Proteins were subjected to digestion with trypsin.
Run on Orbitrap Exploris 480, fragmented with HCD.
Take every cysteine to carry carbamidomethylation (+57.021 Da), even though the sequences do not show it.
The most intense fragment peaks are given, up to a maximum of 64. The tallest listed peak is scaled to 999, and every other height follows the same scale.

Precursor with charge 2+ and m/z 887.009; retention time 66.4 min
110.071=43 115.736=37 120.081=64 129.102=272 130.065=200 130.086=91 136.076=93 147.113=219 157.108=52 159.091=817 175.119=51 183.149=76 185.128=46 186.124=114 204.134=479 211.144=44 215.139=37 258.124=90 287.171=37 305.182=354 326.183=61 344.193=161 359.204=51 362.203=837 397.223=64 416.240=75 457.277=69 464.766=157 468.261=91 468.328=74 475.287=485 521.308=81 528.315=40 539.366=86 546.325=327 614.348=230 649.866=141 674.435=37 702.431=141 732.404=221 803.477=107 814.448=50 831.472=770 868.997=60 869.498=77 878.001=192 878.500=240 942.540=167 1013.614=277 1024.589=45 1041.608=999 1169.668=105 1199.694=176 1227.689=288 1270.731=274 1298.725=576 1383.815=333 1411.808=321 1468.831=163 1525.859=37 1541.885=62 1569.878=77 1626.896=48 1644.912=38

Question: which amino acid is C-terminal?
K = lysine.

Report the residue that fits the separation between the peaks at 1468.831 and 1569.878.
A difference of 101.047 is observed; it matches threonine (T), residue mass 101.048.

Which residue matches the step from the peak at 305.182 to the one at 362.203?
A residue mass of 57.021, that of glycine (G), matches the observed gap of 57.021.

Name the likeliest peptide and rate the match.
RVVIAYEPIWAIGTGK
Probability correct: 99%

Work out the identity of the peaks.
129.102 is y1-H2O; 130.086 is y1-NH3; 136.076 is Y immonium; 147.113 is y1; 159.091 is W immonium; 183.149 is int PI-CO; 185.128 is int IA; 186.124 is y2-H2O; 204.134 is y2; 211.144 is int PI; 258.124 is int WA; 287.171 is y3-H2O; 305.182 is y3; 344.193 is y4-H2O; 362.203 is y4; 397.223 is int PIW; 457.277 is y5-H2O; 464.766 is b8^2; 468.261 is int PIWA; 468.328 is b4; 475.287 is y5; 521.308 is b9^2; 528.315 is y6-H2O; 539.366 is b5; 546.325 is y6; 614.348 is b10^2; 649.866 is b11^2; 674.435 is a6; 702.431 is b6; 732.404 is y7; 803.477 is a7; 814.448 is b7-NH3; 831.472 is b7; 878.001 is precursor-H2O^2; 878.500 is precursor-NH3^2; 942.540 is y9; 1013.614 is a9; 1024.589 is b9-NH3; 1041.608 is b9; 1199.694 is a10; 1227.689 is b10; 1270.731 is a11; 1298.725 is b11; 1383.815 is a12; 1411.808 is b12; 1468.831 is b13; 1541.885 is a14; 1569.878 is b14; 1626.896 is b15